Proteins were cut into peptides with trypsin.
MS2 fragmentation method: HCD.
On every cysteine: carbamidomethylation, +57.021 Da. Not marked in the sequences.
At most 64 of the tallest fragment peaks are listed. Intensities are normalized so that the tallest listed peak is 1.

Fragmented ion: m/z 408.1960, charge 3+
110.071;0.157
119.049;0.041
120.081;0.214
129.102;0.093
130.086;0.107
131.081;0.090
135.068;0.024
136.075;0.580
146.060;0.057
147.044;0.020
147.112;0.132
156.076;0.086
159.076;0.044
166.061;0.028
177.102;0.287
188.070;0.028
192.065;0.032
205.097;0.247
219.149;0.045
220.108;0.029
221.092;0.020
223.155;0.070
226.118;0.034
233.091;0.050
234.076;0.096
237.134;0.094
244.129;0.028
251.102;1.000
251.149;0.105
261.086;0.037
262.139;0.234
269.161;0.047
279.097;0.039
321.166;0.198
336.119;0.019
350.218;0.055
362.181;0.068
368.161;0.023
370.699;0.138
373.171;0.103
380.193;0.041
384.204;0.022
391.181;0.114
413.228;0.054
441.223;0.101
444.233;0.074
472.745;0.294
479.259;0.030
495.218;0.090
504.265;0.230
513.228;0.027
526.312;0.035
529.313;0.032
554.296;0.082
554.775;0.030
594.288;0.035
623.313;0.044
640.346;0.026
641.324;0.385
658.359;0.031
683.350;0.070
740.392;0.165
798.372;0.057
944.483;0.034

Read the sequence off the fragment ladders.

Precursor m/z 408.1960 at 3+ works out to 1221.566 Da neutral mass.

y fragments, read from the C-terminus, starting with one water and one proton (19.018):
y1 147.112: +128.094 = K
y2 262.139: +115.027 = D
y3 391.181: +129.042 = E
y4 504.265: +113.084 = L/I
y5 641.324: +137.059 = H
y6 740.392: +99.068 = V
y8 944.483: +204.091 = a gap (could be F + G, in either order)
The whole peptide (MH+) lies 278.09 above the last y ion, matching a gap (could be D + Y, or F + M, or M + M(+15.99), in either order)

The b-ion series, read from the N-terminus, with a start of 1.007 (one proton):
b2 279.097: +278.090 = a gap (could be D + Y, or F + M, or M + M(+15.99), in either order)
b3 336.119: +57.022 = G

Between the cleavages of b 336.119 and y 740.392, by the precursor mass: 147.07 = F

The steps fix <gap 278.090>GFVHLEDK, where a mass stands for residues that they leave open. Any L could be I.

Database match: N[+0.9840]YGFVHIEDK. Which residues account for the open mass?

278.090: N[+0.9840]Y, 278.090 by calculation
Total: 1221.567 Da calculated, 1221.566 Da from the precursor.

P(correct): 99%
Matched peaks: 251.10 a2, 136.08 imm Y, 641.32 y5, 472.75 y8++, 177.10 internal GF-CO, 205.10 internal GF, 262.14 y2, 504.27 y4, 120.08 imm F, 321.17 y5++, 740.39 y6, 110.07 imm H, 370.70 y6++, 147.11 y1, 391.18 y3, 130.09 y1-NH3, 251.15 internal HI, 373.17 y3-H2O, 441.22 internal GFVH, 237.13 internal VH, 129.10 y1-H2O, 495.22 internal HIED, 444.23 y7++, 223.16 internal HI-CO, 362.18 internal HIE-H2O, 350.22 internal VHI, 623.31 y5-H2O, 380.19 internal HIE, 279.10 b2, 261.09 b2-H2O, 944.48 y8, 479.26 internal VHIE, 244.13 y2-H2O, 368.16 internal YGF, 384.20 internal FVH, 221.09 internal YG, 336.12 b3